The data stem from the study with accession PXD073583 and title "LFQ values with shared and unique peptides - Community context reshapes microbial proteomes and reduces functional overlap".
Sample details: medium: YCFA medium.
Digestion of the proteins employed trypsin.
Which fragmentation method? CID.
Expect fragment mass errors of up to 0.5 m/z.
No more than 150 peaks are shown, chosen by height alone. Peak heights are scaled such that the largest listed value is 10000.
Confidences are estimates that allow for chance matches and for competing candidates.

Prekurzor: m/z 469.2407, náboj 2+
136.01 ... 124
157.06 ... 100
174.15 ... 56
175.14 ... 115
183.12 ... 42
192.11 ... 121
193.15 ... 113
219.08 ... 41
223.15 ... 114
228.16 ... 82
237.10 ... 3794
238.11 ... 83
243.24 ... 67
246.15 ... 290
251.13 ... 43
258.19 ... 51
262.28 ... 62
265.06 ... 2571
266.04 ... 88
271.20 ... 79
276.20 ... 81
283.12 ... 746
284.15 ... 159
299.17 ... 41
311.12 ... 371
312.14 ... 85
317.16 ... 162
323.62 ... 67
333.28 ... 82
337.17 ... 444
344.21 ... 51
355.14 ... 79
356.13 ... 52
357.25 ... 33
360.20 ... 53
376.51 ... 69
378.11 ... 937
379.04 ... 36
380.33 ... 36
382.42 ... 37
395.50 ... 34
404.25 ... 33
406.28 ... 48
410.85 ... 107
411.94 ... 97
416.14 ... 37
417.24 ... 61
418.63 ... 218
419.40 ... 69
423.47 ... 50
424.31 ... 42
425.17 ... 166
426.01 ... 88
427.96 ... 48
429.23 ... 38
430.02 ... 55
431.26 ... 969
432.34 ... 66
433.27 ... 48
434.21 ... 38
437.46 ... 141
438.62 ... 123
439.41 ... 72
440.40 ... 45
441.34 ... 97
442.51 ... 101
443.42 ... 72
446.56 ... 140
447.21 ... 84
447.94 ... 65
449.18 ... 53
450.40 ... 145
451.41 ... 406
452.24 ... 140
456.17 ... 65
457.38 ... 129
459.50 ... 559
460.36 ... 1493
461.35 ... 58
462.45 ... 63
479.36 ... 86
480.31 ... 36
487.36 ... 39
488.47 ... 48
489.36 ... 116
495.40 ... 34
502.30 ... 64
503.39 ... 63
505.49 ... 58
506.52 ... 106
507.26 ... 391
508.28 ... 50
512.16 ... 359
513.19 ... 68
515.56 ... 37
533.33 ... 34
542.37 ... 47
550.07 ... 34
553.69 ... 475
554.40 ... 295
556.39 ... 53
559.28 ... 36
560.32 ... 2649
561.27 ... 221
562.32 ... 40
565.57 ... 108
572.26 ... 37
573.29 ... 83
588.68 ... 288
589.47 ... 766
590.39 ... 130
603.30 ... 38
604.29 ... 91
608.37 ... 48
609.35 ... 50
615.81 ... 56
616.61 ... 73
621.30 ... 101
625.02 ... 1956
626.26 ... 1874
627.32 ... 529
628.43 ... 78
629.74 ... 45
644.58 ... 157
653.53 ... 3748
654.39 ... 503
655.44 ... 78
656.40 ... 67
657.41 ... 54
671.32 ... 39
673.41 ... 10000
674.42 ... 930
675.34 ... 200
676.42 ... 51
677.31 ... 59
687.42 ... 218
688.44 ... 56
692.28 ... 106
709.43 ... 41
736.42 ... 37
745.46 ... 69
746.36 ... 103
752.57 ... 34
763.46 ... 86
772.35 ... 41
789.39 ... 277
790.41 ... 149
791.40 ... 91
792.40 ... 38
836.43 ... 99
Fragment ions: y2+ +AR (246.15); y4+ +NA (431.26); y5+ +E (560.32); y6+ +L (673.41); y6++ (337.17); y7++ +Y (418.63); b2+ +TY (265.06); b3+ +L (378.11); b4+ +E (507.26); a2+ (237.10); parent-H2O++ (460.36); b3+ M+1 (379.04); y4+ M+1 (432.34); b4+ M+1 (508.28); y5+ M+1 (561.27); y6+ M+1 (674.42)
Top hit: TYLENAAR (confidence 0.99)
Molecular formula: C40H64N12O14
Mass error: +0.4 ppm
Matched intensity: 53%
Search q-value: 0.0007
Species: Butyrivibrio fibrisolvens
Neutral mass: 936.467 Da
Stretches of unproven order: N5-A6, A7-R8